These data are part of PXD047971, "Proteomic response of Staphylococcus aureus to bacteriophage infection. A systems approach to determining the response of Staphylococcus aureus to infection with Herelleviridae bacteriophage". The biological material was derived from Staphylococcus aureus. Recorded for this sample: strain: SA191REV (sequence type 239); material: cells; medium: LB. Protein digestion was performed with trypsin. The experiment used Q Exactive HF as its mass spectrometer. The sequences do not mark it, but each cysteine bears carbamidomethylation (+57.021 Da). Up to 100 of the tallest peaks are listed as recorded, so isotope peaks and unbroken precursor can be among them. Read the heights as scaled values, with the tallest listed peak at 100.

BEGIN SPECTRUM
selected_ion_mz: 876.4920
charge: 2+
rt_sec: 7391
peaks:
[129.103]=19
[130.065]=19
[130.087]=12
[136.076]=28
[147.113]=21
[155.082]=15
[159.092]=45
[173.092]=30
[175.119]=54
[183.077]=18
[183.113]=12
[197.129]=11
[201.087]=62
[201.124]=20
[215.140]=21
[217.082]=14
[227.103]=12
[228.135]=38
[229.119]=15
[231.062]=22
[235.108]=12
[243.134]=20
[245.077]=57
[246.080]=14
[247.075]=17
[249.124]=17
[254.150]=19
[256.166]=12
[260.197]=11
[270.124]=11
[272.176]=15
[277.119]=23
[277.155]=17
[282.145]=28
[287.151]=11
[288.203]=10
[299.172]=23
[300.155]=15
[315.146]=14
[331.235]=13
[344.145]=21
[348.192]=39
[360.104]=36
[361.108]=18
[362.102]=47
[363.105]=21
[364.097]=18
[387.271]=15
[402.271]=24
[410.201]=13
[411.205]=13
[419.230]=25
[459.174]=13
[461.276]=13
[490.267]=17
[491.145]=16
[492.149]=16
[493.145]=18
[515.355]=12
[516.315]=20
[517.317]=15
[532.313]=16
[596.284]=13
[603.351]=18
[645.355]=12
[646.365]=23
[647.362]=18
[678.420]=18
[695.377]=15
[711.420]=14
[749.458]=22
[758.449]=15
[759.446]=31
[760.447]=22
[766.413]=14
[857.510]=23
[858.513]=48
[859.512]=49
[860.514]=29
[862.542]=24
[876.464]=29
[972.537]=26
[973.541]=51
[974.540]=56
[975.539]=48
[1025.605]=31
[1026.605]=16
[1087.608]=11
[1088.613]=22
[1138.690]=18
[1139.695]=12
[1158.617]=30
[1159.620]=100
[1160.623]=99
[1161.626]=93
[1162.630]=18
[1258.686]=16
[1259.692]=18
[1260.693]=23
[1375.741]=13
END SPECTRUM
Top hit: EAVQWLYLAYLAAIK
ID confidence: near certain
Lower-ranked matches: -
PTMs: none; Mass error: +2.1 ppm; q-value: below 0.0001; Protein match: Formate acetyltransferase (pflB, Q99WZ7); Position in protein: 249-263; Organism: Staphylococcus aureus; Neutral mass: 1750.969 Da; Order not fixed by the main ion series: E1-A2, Q4-W5
Fragment ions: y1 147.113, y2 260.197, y3 331.235, y4 402.271, y5 515.355, y6 678.420, y7 749.458, y8 862.542, y9 1025.605, y10 1138.690, b2 201.087, b3 300.155, y1-18 129.103, y1-17 130.087, b2-18 183.077, b3-18 282.145, b4-18 410.201, b5-18 596.284, a2 173.092, int(LAA) 256.166, int(AVQ) 299.172, int(YLA) 348.192, int(AYLA) 419.230, int(LYLA) 461.276, imm Y 136.076, imm W 159.092, y9 13C 1026.605, y10 13C 1139.695